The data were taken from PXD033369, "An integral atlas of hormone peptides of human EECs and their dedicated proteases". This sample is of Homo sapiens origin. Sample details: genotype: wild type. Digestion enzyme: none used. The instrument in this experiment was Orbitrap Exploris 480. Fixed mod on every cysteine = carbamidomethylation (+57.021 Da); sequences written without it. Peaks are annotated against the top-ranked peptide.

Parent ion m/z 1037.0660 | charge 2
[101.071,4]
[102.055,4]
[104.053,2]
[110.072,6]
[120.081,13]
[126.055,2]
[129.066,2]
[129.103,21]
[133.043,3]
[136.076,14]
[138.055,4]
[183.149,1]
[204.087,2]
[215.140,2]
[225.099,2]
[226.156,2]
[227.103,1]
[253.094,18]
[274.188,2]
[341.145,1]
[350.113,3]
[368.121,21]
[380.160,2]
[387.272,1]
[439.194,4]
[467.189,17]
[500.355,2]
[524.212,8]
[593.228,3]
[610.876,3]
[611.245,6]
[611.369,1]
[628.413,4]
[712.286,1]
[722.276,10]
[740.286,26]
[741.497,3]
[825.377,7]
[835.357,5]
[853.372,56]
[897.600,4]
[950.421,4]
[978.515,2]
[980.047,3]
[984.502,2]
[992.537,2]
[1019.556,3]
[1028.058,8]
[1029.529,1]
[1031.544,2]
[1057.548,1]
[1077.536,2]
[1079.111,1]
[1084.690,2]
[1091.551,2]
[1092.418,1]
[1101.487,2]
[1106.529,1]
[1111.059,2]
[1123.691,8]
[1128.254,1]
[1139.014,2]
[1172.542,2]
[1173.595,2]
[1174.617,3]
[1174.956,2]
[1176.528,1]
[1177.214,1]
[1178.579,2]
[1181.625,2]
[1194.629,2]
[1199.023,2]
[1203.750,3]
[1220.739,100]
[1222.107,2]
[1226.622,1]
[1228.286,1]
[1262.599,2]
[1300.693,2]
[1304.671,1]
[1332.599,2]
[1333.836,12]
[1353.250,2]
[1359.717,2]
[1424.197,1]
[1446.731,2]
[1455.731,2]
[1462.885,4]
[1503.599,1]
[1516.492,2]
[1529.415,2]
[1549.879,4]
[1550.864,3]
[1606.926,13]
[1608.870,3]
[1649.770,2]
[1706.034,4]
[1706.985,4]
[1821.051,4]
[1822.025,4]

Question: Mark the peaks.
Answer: 274.188 [y2 +RV] | 387.272 [y3 +L] | 500.355 [y4 +L] | 628.413 [y6 +GA] | 741.497 [y7 +L] | 897.600 [y9 +GV] | 1123.691 [y11 +PE] | 1220.739 [y12 +P] | 610.876 [y12++] | 1333.836 [y13 +L] | 1462.885 [y14 +E] | 1549.879 [y15 +S] | 1606.926 [y16 +G] | 253.094 [b2 +DH] | 368.121 [b3 +D] | 467.189 [b4 +V] | 524.212 [b5 +G] | 611.245 [b6 +S] | 740.286 [b7 +E] | 853.372 [b8 +L] | 950.421 [b9 +P] | 1176.528 [b11 +PE] | 1332.599 [b13 +GV] | 978.515 [b19++] | 350.113 [b3-H2O] | 593.228 [b6-H2O] | 722.276 [b7-H2O] | 835.357 [b8-H2O] | 225.099 [a2] | 439.194 [a4] | 825.377 [a8] | 1028.058 [parent-H2O++] | 101.071 [GA-CO internal] | 129.066 [GA internal] | 227.103 [PE internal] | 102.055 [immonium E] | 110.072 [immonium H]

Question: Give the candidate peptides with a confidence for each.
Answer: DHDVGSELPPEGVLGALLRV
Confidence: good

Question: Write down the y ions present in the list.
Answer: y2, y3, y4, y6, y7, y9, y11, y12, y13, y14, y15 and y16.

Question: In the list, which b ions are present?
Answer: b2, b3, b4, b5, b6, b7, b8, b9, b11, b13 and b19.